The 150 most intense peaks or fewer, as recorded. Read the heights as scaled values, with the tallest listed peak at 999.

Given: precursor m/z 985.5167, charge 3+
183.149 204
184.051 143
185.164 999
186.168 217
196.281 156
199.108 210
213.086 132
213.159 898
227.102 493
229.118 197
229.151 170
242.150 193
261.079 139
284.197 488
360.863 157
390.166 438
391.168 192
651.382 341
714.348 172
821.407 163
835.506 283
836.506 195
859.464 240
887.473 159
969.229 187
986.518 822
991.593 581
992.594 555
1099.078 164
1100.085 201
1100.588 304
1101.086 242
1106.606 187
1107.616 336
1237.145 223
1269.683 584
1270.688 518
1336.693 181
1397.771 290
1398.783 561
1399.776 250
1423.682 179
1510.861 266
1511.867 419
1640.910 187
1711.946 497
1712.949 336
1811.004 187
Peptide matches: {"LVAAEGGGTPEYVAELKYDGVAISLLYR": 0.90}
Modifications: none | Molecular formula: C135H212N32O42 | Calculated monoisotopic mass: 2953.5437 Da | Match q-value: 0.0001 | Taxon: Chlorobaculum tepidum | Neutral mass: 2953.528 Da
Annotated peaks:
185.164 → a2
186.168 → a2 isotope
199.108 → internal TP
213.159 → b2
227.102 → internal PE
242.150 → internal VAA
284.197 → b3
390.166 → internal PEY
391.168 → internal PEY isotope
651.382 → y5
835.506 → y7
836.506 → y7 isotope
991.593 → y9
992.594 → y9 isotope
1100.085 → y19++
1100.588 → y19++ isotope
1101.086 → y19++ 2nd isotope
1269.683 → y11
1270.688 → y11 isotope
1397.771 → y12
1510.861 → y13
1511.867 → y13 isotope

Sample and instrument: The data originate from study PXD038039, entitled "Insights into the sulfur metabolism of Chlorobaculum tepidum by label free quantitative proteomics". Taxon: Chlorobaculum tepidum TLS. Recorded for this sample: material: whole cell lysate; time: 20 hours post incubation. The protein sample was treated with trypsin for digestion. Ion dissociation was performed by HCD.